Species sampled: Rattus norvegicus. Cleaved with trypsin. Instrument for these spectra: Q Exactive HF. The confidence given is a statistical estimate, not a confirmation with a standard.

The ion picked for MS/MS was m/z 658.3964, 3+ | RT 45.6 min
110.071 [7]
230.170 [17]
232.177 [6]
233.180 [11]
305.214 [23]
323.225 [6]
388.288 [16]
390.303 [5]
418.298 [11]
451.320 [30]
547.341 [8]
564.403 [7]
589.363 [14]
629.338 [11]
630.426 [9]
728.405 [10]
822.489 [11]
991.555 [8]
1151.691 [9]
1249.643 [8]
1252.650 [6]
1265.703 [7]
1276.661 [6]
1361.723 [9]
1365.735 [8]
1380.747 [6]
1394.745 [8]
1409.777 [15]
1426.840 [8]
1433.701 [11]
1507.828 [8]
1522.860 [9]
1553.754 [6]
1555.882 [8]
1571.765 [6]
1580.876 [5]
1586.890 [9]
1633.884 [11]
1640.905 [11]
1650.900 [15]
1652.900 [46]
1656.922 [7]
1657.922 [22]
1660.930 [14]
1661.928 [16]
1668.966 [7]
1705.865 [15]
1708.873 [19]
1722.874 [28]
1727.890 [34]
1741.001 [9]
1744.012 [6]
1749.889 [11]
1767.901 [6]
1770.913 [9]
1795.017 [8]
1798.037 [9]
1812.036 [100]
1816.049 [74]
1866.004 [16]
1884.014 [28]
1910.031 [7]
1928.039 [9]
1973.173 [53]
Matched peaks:
ion	m/z
intact tag	305.21
a1	390.30
b1	418.30
y1	451.32
b2	547.34
y2	564.40
y4	822.49
b5	1151.69
b7	1409.78
y7	1426.84
b8	1522.86
y8	1555.88
parent	1973.17
Hits:
* (+304.21)-IEGK(+304.21)DEEIK(+304.21), probability 0.90
PTMs: a TMTpro tag on the N-terminus, a TMTpro tag on K4 and a TMTpro tag on K9 | Molecular formula: C69[13C]21H152N14[15N]6O27 | Precursor mass error: +0.6 ppm | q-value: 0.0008 | Observed mass: 1972.167 Da